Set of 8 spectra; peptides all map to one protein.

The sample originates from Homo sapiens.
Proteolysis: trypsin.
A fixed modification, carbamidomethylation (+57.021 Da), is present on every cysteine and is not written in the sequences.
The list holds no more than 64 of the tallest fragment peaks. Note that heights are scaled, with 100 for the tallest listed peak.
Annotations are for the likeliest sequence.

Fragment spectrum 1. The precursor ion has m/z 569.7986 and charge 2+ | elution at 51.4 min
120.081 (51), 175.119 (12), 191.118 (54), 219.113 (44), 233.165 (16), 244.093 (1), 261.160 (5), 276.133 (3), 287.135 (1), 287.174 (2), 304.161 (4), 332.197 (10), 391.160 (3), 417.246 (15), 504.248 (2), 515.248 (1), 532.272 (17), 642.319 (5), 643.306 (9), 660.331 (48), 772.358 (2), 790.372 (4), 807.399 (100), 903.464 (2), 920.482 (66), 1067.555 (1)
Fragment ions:
ion	m/z
F immonium	120.081
y1	175.119
a2	191.118
b2	219.113
int(FL-CO)	233.165
int(QD)	244.093
int(FL)	261.160
int(FQ)	276.133
y2-NH3	287.135
y2	304.161
b3	332.197
int(FQD)	391.160
y3	417.246
int(LFQD)	504.248
y4-NH3	515.248
y4	532.272
y5-H2O	642.319
y5-NH3	643.306
y5	660.331
y6-NH3	790.372
y6	807.399
y7-NH3	903.464
y7	920.482
y8	1067.555
Peptide candidates:
1. AFLFQDIER	firm

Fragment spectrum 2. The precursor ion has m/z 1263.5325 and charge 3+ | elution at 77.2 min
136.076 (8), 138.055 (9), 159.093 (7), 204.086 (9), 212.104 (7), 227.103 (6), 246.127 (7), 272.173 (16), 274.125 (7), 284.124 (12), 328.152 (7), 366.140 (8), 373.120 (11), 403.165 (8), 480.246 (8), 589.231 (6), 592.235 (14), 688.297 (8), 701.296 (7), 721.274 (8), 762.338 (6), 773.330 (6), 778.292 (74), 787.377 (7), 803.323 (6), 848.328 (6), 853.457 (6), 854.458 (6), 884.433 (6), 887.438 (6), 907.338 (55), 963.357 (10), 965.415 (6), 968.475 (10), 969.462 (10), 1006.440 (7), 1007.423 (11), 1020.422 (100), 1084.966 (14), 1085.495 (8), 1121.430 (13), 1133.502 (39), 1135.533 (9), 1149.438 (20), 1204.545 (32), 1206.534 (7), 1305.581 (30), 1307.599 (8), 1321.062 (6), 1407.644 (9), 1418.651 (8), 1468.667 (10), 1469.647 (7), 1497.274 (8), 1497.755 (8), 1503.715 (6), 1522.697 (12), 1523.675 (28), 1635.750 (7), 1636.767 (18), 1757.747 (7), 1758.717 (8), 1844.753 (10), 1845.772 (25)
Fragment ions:
ion	m/z
Y immonium	136.076
W immonium	159.093
int(PN)	212.104
a2	246.127
y2	272.173
b2	274.125
b3	403.165
b5	589.231
y4	592.235
b6	688.297
int(PNLSCE)	701.296
y5	721.274
y6	778.292
b7	803.323
y7	907.338
b8	963.357
y8	1020.422
y18++	1084.966
y9	1133.502
b9	1149.438
y10	1204.545
y11	1305.581
y12	1468.667
y14	1757.747
y15	1844.753
Peptide candidates:
1. CLEGEVDCWPLTCPNLSCEYTAILEGECCPR	firm

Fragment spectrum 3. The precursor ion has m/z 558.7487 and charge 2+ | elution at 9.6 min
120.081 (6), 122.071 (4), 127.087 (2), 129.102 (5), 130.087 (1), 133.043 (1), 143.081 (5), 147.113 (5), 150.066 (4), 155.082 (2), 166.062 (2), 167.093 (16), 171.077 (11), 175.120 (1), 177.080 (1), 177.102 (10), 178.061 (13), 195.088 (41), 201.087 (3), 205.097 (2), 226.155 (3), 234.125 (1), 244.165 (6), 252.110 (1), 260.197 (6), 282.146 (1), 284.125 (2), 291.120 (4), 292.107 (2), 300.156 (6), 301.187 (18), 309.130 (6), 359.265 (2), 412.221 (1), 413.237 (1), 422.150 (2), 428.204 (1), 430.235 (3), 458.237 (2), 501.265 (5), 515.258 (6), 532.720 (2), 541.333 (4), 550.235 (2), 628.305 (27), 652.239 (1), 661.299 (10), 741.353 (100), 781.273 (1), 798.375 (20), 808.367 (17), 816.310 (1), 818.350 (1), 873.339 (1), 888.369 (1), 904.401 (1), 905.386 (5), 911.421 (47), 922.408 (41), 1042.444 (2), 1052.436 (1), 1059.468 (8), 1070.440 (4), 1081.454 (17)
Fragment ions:
ion	m/z
F immonium	120.081
y1-H2O	129.102
y1-NH3	130.087
C(cam) immonium	133.043
y1	147.113
a2	167.093
b2	195.088
y2-H2O	226.155
y2	244.165
int(EGP)	284.125
b3-H2O	291.120
b3-NH3	292.107
y3	301.187
b3	309.130
y4-H2O	412.221
int(NFC)	422.150
y5	501.265
parent-NH3++	550.235
y6	661.299
y7	808.367
b7	816.310
b8	873.339
y8-H2O	904.401
y8-NH3	905.386
y8	922.408
y9-NH3	1042.444
y9	1059.468
Peptide candidates:
1. GHNFCAEGPK	firm

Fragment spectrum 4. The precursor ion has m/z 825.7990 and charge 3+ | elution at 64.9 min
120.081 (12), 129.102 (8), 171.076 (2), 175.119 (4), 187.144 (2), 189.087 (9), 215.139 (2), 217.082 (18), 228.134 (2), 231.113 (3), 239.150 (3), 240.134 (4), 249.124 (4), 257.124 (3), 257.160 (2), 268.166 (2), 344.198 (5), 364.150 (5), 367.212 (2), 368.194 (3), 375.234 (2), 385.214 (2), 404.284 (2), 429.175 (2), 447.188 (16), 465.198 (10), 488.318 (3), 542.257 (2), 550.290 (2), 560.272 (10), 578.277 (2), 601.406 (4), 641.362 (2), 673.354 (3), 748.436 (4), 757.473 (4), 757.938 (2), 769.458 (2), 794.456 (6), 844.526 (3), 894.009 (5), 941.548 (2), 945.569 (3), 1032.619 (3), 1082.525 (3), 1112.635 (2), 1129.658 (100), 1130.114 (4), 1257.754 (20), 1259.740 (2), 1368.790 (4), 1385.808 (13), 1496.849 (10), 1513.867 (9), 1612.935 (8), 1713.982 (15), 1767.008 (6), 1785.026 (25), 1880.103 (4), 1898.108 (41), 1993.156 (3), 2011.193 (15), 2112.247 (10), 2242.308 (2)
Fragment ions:
ion	m/z
F immonium	120.081
y1	175.119
int(TI-CO)	187.144
a2	189.087
int(TI)	215.139
b2	217.082
int(VQ)	228.134
int(FT-H2O)	231.113
int(FT)	249.124
int(QQ)	257.124
int(QK)	257.160
b3	364.150
y3	375.234
b4-H2O	447.188
b4	465.198
y4	488.318
a5	550.290
b5-H2O	560.272
b5	578.277
y5	601.406
b6-H2O	673.354
y14-H2O++	748.436
y8	844.526
y9	945.569
y11-NH3	1112.635
y11	1129.658
y12	1257.754
y13-NH3	1368.790
y13	1385.808
y14-NH3	1496.849
y14	1513.867
y15	1612.935
y16	1713.982
y17-H2O	1767.008
y17	1785.026
y18-H2O	1880.103
y18	1898.108
y19	2011.193
y20	2112.247
Peptide candidates:
1. SEFTILATVQQKPSTSGVILSIR	firm

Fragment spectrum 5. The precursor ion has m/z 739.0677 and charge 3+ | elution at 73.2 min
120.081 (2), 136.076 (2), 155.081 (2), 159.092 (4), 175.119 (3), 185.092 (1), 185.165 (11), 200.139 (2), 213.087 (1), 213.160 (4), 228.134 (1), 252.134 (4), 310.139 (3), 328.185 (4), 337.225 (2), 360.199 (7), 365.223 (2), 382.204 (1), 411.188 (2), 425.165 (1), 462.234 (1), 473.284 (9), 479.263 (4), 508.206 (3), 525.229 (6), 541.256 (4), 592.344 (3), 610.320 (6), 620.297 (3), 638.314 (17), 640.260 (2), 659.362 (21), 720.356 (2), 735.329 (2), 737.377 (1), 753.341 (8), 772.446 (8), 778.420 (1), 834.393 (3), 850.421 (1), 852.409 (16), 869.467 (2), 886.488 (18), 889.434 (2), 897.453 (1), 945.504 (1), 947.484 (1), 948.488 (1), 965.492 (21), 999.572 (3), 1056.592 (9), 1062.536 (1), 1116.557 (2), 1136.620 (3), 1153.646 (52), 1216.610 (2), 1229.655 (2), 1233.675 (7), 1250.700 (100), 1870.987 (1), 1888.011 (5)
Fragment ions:
ion	m/z
int(PG)	155.081
W immonium	159.092
y1	175.119
int(DP-CO)	185.092
a2	185.165
int(NL-CO)	200.139
int(DP)	213.087
b2	213.160
int(NL)	228.134
int(PPG)	252.134
int(DPP)	310.139
b3	328.185
y3	360.199
int(PPDT)	411.188
int(DPPD)	425.165
y4	473.284
int(PPGIN)	479.263
int(PPDTN)	525.229
int(PPGINL)	592.344
int(PPDTNL)	638.314
y5	659.362
b7-H2O	720.356
y6	772.446
b8-H2O	834.393
b8	852.409
y7-NH3	869.467
y7	886.488
b9-H2O	947.484
b9-H2O isotope	948.488
b9	965.492
y8	999.572
y9	1056.592
b10	1062.536
y10-NH3	1136.620
y10	1153.646
b12	1216.610
y11-NH3	1233.675
y11	1250.700
y17-NH3	1870.987
y17	1888.011
Peptide candidates:
1. VIDPPDTNLPPGINLWLGQR	firm

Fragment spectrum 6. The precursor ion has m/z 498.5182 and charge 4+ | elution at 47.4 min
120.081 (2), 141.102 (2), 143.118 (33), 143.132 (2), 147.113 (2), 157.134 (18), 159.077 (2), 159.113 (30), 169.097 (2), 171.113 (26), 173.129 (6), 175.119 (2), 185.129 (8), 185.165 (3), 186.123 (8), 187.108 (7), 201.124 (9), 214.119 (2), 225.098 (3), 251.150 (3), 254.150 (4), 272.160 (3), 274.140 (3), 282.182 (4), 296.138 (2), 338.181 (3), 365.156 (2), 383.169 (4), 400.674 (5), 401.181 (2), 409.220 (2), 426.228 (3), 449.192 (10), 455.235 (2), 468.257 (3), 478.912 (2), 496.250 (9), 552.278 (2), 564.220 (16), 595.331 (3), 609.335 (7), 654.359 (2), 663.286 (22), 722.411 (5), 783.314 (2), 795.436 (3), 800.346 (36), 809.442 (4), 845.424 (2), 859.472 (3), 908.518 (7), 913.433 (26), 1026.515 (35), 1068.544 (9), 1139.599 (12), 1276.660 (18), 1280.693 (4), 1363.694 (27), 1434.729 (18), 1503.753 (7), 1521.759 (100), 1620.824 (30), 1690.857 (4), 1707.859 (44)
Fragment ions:
ion	m/z
a2	143.118
int(AL-CO)	157.134
int(SA)	159.077
int(SV-CO)	159.113
int(SV-H2O)	169.097
b2	171.113
int(LS-CO)	173.129
y1	175.119
int(AL)	185.129
int(SV)	187.108
int(LS)	201.124
y3++	225.098
int(HL)	251.150
int(ALS-H2O)	254.150
int(ALS)	272.160
int(SVS)	274.140
int(ASH)	296.138
int(SHL)	338.181
int(SASH)	383.169
y6++	400.674
int(ASHL)	409.220
y10+++	426.228
y3	449.192
y11+++	455.235
y12+++	478.912
y4	564.220
y5	663.286
y6-NH3	783.314
y6	800.346
y15-H2O++	845.424
y7	913.433
y8	1026.515
y9	1139.599
y10	1276.660
y11	1363.694
y12	1434.729
y13-H2O	1503.753
y13	1521.759
y14	1620.824
y15	1707.859
Peptide candidates:
1. VALSVSASHLLLHVDCNR	firm

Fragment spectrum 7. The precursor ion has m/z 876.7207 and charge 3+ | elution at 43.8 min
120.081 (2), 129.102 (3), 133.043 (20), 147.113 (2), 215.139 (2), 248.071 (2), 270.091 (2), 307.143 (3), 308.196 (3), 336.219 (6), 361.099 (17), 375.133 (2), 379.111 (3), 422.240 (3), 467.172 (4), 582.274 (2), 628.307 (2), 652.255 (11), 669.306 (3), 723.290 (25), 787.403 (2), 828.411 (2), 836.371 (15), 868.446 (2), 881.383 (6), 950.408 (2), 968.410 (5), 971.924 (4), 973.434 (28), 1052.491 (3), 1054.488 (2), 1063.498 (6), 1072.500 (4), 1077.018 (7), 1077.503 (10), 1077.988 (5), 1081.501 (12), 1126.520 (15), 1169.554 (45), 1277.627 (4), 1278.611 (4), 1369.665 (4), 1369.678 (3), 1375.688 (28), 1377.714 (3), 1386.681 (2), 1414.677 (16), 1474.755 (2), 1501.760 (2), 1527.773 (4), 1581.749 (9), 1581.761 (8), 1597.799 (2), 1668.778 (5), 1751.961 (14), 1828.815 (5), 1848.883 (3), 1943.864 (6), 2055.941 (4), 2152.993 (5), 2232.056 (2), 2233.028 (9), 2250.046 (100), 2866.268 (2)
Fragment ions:
ion	m/z
y1-H2O	129.102
C(cam) immonium	133.043
y1	147.113
int(SC)	248.071
y2	307.143
int(PPL)	308.196
b3-H2O	361.099
b3	379.111
int(PPLN)	422.240
y3	467.172
int(PPLNC)	582.274
y5	652.255
int(PPLNCS)	669.306
y6	723.290
y7	836.371
y17++	971.924
y8	973.434
y9	1072.500
b20++	1081.501
y10	1169.554
y12	1369.665
y14	1581.749
y15	1668.778
y16	1828.815
y18	2055.941
y19	2152.993
y20-H2O	2232.056
y20-NH3	2233.028
y20	2250.046
Peptide candidates:
1. MSCPPLNCSPDSLPVHIAGQCCK	firm

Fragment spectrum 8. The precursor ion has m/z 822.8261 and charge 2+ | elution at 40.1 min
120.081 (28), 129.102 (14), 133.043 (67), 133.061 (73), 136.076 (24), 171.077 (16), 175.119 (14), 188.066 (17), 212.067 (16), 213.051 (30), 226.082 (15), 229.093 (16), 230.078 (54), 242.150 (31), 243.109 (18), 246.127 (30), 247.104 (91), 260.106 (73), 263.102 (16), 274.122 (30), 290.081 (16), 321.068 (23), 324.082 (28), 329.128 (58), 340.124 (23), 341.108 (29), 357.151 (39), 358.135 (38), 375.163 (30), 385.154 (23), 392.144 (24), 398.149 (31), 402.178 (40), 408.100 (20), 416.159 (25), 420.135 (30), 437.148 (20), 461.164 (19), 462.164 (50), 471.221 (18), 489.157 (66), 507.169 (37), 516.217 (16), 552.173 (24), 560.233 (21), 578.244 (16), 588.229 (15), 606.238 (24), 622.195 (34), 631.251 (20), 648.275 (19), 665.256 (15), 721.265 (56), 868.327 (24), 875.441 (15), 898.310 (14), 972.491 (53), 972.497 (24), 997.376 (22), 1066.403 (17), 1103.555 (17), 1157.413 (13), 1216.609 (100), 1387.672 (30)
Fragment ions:
ion	m/z
F immonium	120.081
C(cam) immonium	133.043
y1	133.061
y2-H2O	229.093
y2-NH3	230.078
y2	247.104
b2	260.106
y3-H2O	357.151
y3-NH3	358.135
y3	375.163
a3	392.144
int(CLQ)	402.178
int(CCS)	408.100
b3	420.135
int(FEC)	437.148
int(CSVD)	462.164
y4-NH3	471.221
b4-H2O	489.157
b4	507.169
int(DFEC)	552.173
a5	578.244
b5-H2O	588.229
b5	606.238
y5-NH3	631.251
y5	648.275
b6	721.265
b7	868.327
b8	997.376
b9	1157.413
Peptide candidates:
1. VCCSVDFECLQNN	firm

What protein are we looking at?
Protein kinase C-binding protein NELL1 (NELL1, Q92832).

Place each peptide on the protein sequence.
AFLFQDIER (57-65), SEFTILATVQQKPSTSGVILSIR (85-107), VALSVSASHLLLHVDCNR (152-169), VIDPPDTNLPPGINLWLGQR (174-193), MSCPPLNCSPDSLPVHIAGQCCK (307-329), GHNFCAEGPK (391-400), CLEGEVDCWPLTCPNLSCEYTAILEGECCPR (718-748), VCCSVDFECLQNN (798-810).

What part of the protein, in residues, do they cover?
They cover 18% of the protein, 147 of its 810 residues.